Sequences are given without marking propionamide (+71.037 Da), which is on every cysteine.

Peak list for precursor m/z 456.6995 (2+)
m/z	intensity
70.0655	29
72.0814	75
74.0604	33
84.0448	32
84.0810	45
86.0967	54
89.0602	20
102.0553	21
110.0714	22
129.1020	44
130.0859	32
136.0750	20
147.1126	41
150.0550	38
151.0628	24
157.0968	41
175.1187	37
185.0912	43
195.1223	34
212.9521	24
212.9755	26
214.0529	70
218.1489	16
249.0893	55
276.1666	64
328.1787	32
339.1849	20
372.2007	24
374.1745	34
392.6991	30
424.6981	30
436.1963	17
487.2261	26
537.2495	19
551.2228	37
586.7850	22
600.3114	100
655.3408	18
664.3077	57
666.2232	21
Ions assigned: 175.1187 (y1), 436.1963 (y3), 551.2228 (y4), 664.3077 (y5), 249.0893 (b2), 372.2007 (y3-CH4SO), 487.2261 (y4-CH4SO), 600.3114 (y5-CH4SO), 185.0912 (b2-CH4SO), 74.0604 (a1), 424.6981 (precursor-CH4SO 2+), 86.0967 (immonium L/I)
Shortlist:
* TM[Oxidation]LDNM[Oxidation]R, confident, 99%
Error: +0.4 ppm | Backbone bonds with an ion: 4 of 6 | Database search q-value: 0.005 | Protein's organism: Bos taurus | Precursor neutral mass: 911.384 Da | Stretches of unproven order: T1-M2, N5-M6

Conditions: Origin (species): Bos taurus. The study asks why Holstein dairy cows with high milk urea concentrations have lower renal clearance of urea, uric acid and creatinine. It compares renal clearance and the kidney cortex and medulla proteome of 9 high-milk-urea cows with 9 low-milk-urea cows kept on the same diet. Experimental condition: strain: German Holstein; material: kidney cortex and medulla; medium: total mixed ration, 15% crude protein. Digestion of the proteins employed trypsin. Instrument for these spectra: Q Exactive HF.